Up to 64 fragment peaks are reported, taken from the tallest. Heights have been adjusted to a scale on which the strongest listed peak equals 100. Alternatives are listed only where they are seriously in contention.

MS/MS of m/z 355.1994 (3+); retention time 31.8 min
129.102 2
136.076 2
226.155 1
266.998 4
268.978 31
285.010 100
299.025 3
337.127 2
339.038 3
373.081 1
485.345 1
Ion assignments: no assignments
Plausible peptides:
1) TESMVQKKL - 60%
Measured neutral mass: 1062.576 Da

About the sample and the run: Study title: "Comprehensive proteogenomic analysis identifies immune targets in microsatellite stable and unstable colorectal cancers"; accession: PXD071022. Taxon: Homo sapiens. The sample: material: primary tumor tissue (sigmoid colon); clinical group: colon adenocarcinoma; extract: HLA class I peptides (W6/32 immunoprecipitation). Digestion: none; peptides measured without protease treatment. Recorded on Orbitrap Ascend.